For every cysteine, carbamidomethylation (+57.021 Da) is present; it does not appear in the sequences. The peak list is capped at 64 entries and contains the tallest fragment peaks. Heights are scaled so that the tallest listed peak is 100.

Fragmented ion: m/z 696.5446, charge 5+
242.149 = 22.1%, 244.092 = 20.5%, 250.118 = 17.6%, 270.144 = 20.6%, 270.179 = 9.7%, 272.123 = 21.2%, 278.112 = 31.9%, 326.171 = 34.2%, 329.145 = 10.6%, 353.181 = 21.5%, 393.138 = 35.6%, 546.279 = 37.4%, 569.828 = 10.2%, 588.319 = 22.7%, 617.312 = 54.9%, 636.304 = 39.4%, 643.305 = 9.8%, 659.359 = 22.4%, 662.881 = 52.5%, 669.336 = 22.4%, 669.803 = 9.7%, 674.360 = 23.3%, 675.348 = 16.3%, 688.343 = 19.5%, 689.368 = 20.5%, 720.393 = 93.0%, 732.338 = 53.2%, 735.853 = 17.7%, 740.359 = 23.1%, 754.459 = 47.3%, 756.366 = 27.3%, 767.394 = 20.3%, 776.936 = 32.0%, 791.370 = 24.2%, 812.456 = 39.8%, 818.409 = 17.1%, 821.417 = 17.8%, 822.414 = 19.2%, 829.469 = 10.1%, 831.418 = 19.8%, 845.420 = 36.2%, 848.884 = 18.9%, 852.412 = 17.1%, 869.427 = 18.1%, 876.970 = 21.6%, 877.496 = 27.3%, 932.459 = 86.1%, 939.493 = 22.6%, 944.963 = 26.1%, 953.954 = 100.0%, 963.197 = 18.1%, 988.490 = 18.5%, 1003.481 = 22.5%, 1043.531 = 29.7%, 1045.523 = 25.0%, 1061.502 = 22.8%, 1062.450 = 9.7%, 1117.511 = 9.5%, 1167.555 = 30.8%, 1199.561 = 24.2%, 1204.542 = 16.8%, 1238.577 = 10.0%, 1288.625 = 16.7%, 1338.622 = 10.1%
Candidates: {"GVDVDNVGLVINYDVPIDKDGNPDHETYLHR": "probable, 90%"}
Monoisotopic mass: 3477.6801 Da
Error: +1.9 ppm
Explained intensity: 34%
Backbone bonds with an ion: 13 of 30
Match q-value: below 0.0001
Protein: Helicase C-terminal domain-containing protein (PTTT1_LOCUS40865, A0A8J9X857)
Protein positions: 95-125
Explained peaks: 270.18 is internal-VGL, 272.12 is b3, 326.17 is internal-PID, 329.15 is internal-VDN, 353.18 is b4-H2O, 393.14 is internal-NYD, 588.32 is y4, 636.30 is y16^3, 669.34 is y17^3, 669.80 is y11^2, 689.37 is y5, 756.37 is b8, 791.37 is y13^2, 818.41 is y6, 848.88 is y14^2, 852.41 is b9-NH3, 869.43 is b9, 944.96 is y16-H2O^2, 953.95 is y16^2, 1003.48 is y17^2, 1167.56 is y9, 1199.56 is y20^2, 1338.62 is y11

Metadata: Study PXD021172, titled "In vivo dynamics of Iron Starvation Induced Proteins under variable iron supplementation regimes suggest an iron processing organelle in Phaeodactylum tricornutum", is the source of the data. Taxonomy: Phaeodactylum tricornutum. Recorded for this sample: material: cells. Enzyme: trypsin. Mass spectrometer: Q Exactive Plus.